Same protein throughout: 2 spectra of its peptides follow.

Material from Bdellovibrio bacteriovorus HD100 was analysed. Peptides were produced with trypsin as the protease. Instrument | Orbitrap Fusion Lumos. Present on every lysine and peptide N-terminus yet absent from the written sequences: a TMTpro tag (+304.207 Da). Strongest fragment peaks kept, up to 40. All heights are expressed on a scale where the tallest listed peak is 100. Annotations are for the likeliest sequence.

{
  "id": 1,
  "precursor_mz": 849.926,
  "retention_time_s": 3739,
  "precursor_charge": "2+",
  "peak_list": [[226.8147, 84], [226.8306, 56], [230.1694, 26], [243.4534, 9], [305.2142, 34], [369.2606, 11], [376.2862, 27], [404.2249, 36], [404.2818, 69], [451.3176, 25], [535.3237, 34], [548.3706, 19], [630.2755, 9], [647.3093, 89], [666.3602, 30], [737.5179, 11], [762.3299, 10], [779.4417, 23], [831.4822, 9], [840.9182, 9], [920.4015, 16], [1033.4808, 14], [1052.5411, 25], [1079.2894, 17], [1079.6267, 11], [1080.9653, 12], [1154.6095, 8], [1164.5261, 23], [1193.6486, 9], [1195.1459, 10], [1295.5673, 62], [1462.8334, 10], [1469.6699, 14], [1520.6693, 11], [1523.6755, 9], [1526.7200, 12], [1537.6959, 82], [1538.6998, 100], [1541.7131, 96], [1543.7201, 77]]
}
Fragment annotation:
404.2249 → y4
647.3093 → y6
762.3299 → y7
920.4015 → y9
1033.4808 → y10
1164.5261 → y11
1295.5673 → y12
404.2818 → b1
535.3237 → b2
666.3602 → b3
779.4417 → b4
1052.5411 → b7
630.2755 → y6-NH3
376.2862 → a1
840.9182 → p-H2O²⁺
305.2142 → whole tag
ID: VMMLTGDNEGTAR
Conf.: 99%

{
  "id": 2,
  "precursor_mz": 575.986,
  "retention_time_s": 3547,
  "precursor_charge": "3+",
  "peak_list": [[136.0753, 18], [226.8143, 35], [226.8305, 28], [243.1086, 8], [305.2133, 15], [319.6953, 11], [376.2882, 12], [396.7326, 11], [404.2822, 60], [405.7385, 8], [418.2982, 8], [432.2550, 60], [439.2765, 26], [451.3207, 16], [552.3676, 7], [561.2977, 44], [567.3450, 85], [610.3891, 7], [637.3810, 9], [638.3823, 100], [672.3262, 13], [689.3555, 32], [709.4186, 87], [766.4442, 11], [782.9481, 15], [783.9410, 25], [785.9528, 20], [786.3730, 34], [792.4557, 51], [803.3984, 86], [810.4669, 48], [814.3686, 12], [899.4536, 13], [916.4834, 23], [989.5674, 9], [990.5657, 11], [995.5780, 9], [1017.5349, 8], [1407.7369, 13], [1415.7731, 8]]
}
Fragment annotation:
432.2550 → y4
561.2977 → y5
689.3555 → y6
803.3984 → y7
916.4834 → y8
1017.5349 → y9
404.2822 → b1
567.3450 → b2
638.3823 → b3
709.4186 → b4
810.4669 → b5
672.3262 → y6-NH3
786.3730 → y7-NH3
899.4536 → y8-NH3
792.4557 → b5-H2O
376.2882 → a1
610.3891 → a3
243.1086 → int NQ
136.0753 → immonium Y
305.2133 → whole tag
ID: VYAATLNQEGSLR
Conf.: 99%

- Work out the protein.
  Copper-transporting ATPase copA (copA, Q6ML02).

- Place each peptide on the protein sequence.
  VYAATLNQEGSLR (290-302), VMMLTGDNEGTAR (568-580).

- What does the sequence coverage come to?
  The peptides include 26 of the 724 residues of the protein (4%).